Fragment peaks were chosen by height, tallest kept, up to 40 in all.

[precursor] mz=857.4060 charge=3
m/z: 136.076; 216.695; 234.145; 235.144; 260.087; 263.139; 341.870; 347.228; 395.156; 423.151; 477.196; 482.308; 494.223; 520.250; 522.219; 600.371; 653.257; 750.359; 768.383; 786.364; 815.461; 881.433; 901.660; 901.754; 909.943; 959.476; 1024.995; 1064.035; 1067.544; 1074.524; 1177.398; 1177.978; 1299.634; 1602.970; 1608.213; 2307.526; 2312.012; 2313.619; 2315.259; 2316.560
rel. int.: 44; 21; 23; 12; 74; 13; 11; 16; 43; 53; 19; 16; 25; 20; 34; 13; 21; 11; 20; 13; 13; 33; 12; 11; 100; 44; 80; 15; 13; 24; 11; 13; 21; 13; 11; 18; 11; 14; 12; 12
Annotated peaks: y2 234.145 | y3 347.228 | y6 600.371 | y8 815.461 | y10 1067.544 | y12 1299.634 | y14^2+ 768.383 | y16^2+ 881.433 | y17^2+ 909.943 | y18^2+ 959.476 | y19^2+ 1024.995 | y20^2+ 1074.524 | b3 260.087 | b4 423.151 | b5 522.219 | b6 653.257 | a4 395.156 | a5 494.223 | internal-YV-28 235.144 | internal-YV 263.139 | imm. Y 136.076
Candidate: SGDYVMVGPEHVMTHDNTGPVISK - 99%
Modifications: none
Formula: C110H172N30O37S2
Error: +0.8 ppm
Share of listed intensity explained: 73%
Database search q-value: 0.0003
From protein: Homoaconitase, mitochondrial (A0A0F7SF17)
Protein positions: 47-70
Protein's organism: Phaffia rhodozyma

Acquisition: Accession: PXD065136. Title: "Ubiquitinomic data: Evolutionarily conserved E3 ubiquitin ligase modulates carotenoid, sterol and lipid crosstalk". The sample is from Phaffia rhodozyma. Sample conditions: strain: CBS 6938; material: cells; time: 12 h culture; extract: K-ε-GG ubiquitin remnant peptide enrichment. Enzyme used for proteolysis: trypsin. Instrument: Q Exactive HF-X, HCD.